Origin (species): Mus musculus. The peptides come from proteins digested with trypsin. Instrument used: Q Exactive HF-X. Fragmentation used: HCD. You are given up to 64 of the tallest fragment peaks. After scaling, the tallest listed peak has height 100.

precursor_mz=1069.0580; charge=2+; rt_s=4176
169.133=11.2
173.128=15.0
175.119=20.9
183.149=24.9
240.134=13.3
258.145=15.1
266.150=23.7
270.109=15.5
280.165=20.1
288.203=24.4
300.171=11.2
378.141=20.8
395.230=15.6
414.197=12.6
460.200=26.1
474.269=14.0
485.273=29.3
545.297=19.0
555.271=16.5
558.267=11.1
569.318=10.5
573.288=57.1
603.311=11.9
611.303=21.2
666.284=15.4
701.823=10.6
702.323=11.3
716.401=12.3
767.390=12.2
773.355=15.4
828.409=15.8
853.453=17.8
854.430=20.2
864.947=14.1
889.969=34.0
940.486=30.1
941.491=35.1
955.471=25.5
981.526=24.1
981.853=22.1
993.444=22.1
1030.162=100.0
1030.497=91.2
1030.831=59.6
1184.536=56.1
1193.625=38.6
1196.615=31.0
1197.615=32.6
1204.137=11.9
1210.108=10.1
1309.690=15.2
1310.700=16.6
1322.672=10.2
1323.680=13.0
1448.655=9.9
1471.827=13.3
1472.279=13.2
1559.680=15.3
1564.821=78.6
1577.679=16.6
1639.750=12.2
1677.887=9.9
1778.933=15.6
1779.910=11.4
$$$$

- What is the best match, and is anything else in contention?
  - KESDLPSAILQTSGVSEFTK 99%

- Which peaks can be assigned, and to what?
  240.134 = b2-H2O | 258.145 = b2 | 395.230 = y3 | 460.200 = b4 | 545.297 = a5 | 573.288 = b5 | 611.303 = y5 | 767.390 = y7 | 828.409 = b8 | 854.430 = y8 | 940.486 = y18 2+ | 941.491 = b9 | 955.471 = y9 | 1196.615 = y11 | 1197.615 = y11 iso1 | 1309.690 = y12 | 1310.700 = y12 iso1 | 1564.821 = y15

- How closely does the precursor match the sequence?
  The calculated m/z comes out at 1069.0548, for an error of +3.0 ppm.

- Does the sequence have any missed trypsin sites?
  missed=1; after K1.

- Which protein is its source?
  Cell division cycle 5-like protein (Cdc5l, Q6A068), residues 271 to 290 (other genes whose proteins hold it: 1).

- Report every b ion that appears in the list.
  b2, b4, b5, b8 and b9.